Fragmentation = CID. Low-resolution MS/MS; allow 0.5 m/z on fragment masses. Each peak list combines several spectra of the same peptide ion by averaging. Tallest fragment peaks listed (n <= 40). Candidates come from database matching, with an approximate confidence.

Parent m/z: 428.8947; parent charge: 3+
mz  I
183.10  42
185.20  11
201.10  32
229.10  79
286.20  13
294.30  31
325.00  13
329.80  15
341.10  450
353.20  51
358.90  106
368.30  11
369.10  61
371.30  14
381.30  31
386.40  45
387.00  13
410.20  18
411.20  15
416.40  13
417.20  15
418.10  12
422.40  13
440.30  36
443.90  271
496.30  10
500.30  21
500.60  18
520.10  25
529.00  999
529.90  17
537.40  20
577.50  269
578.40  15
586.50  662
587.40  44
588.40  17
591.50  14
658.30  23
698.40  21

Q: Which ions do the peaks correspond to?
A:
201.10  a2
229.10  b2
341.10  b7-H2O²⁺
369.10  y3
381.30  b4-H2O
386.40  y7²⁺
440.30  y4
443.90  y8²⁺
500.30  y9²⁺
529.00  y10²⁺
577.50  y11-H2O²⁺
586.50  y11²⁺
658.30  y6
698.40  b7

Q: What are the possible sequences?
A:
1) IDGIDLAFAGHR 99%

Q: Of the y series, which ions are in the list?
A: y3, y4, y6, y7, y8, y9, y10 and y11.

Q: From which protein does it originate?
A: Uncharacterized ABC transporter ATP-binding protein C29A3.09c (SPBC29A3.09c, O59672), residues 185 to 196.

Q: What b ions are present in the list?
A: b2 and b7.

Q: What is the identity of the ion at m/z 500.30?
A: m/z 500.30 is identified as y9²⁺, representing the last 9 residues (IDLAFAGHR), charge 2+.